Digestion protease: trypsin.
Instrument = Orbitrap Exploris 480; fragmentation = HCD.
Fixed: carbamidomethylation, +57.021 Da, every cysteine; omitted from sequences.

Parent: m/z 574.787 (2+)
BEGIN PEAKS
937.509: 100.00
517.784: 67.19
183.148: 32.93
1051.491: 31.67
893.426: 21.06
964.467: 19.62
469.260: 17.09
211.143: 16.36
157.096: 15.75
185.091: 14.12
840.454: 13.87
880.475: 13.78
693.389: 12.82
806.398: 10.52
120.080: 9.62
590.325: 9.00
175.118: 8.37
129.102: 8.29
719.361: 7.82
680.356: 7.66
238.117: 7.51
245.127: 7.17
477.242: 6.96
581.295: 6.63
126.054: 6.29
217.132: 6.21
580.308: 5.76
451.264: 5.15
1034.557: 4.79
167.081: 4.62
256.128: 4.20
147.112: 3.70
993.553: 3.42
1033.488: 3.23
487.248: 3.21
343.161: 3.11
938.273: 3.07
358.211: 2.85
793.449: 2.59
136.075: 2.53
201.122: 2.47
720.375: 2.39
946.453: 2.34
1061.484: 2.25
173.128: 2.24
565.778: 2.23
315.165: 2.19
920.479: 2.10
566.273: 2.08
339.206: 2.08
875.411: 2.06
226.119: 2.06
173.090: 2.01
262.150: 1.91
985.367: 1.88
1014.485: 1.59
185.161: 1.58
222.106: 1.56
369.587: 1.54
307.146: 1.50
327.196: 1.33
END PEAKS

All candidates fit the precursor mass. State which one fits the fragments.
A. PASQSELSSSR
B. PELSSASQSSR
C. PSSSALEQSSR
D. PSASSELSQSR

D, which is PSASSELSQSR. For the b and y ions, the match counts are 5 for A, 4 for B, 7 for C and 12 for D.

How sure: 0.90
Assigned peaks: {"157.096": "a2", "167.081": "b2-H2O", "175.118": "y1", "185.091": "b2", "238.117": "b3-H2O", "245.127": "y2-NH3", "256.128": "b3", "262.150": "y2", "315.165": "a4", "343.161": "b4", "477.242": "y4", "565.778": "prec-H2O^2", "566.273": "prec-NH3^2", "590.325": "y5", "719.361": "y6", "806.398": "y7", "875.411": "y8-H2O", "893.426": "y8", "946.453": "y9-H2O", "964.467": "y9", "1033.488": "y10-H2O", "1051.491": "y10"}